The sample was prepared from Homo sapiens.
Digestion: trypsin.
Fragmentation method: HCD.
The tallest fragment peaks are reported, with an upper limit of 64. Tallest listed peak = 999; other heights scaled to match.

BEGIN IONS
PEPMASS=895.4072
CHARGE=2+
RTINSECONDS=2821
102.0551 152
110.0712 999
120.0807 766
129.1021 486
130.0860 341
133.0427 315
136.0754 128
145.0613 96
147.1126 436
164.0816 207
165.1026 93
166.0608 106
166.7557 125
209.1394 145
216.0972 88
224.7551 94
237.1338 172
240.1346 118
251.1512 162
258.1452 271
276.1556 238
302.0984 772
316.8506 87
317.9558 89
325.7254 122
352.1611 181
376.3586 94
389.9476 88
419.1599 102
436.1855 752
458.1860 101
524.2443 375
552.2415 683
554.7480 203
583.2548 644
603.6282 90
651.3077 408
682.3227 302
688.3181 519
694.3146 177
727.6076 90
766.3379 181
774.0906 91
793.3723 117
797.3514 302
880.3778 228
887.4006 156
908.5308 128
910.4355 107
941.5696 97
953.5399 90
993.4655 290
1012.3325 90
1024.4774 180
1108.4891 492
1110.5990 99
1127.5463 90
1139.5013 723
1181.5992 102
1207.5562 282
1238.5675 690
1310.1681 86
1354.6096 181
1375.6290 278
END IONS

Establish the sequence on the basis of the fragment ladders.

The precursor ion (m/z 895.4072, charge 2+) has a neutral mass of 1788.800 Da.

Start at 19.018 (water plus a proton) and follow the y series from the C-terminus:
y1 147.1126: +128.0948 = K
y2 276.1556: +129.0430 = E
y3 436.1855: +160.0299 = C(+57.02)
y4 583.2548: +147.0693 = F
y5 682.3227: +99.0679 = V
y6 797.3514: +115.0287 = D
y7 910.4355: +113.0841 = L/I
y8 1024.4774: +114.0419 = N
y9 1139.5013: +115.0239 = D
y10 1238.5675: +99.0662 = V
y11 1375.6290: +137.0615 = H
MH+ exceeds the last y ion by 414.18, corresponding to an open gap

From a start of one proton (1.007), the b ions read from the N-terminal end:
b? 302.0984: +301.0911 = a gap (could be D + W, in either order)
b? 552.2415: +250.1431 = a gap (could be H + L/I, in either order)
b? 651.3077: +99.0662 = V
b? 766.3379: +115.0302 = D
b? 880.3778: +114.0399 = N
b? 993.4655: +113.0877 = L/I
b? 1108.4891: +115.0236 = D
b? 1207.5562: +99.0671 = V

The complement of y 1375.6290 lies 113.09 from b 302.0984: L/I

So far the sequence reads [301.0911 Da]LHVDNLDVFC[+57.0215]EK, with masses in place of the unread parts. I and L are not distinguished.

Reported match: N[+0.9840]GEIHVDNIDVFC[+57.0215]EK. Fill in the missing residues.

N[+0.9840]GE weighs 301.091, for the gap of 301.0911.
Calculated mass 1788.799 Da; observed 1788.800 Da.

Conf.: high, 99%
Peak assignments: 110.0712 [Imm-H], 302.0984 [b3+], 120.0807 [Imm-F], 436.1855 [y3+], 1139.5013 [y9+], 1238.5675 [y10+], 552.2415 [b5+], 583.2548 [y4+], 688.3181 [y11++], 1108.4891 [b10+], 129.1021 [y1-H2O+], 147.1126 [y1+], 651.3077 [b6+], 524.2443 [a5+], 130.0860 [y1-NH3+], 133.0427 [Imm-C(cam)], 797.3514 [y6+], 682.3227 [y5+], 993.4655 [b9+], 1207.5562 [b11+], 1375.6290 [y11+], 258.1452 [y2-H2O+], 276.1556 [y2+], 880.3778 [b8+], 554.7480 [b10++], 352.1611 [internal HVD], 766.3379 [b7+], 1024.4774 [y8+], 237.1338 [internal HV], 251.1512 [internal IH], 102.0551 [Imm-E], 209.1394 [internal HV-CO], 910.4355 [y7+], 419.1599 [y3-NH3+], 458.1860 [internal DNID], 145.0613 [a2+]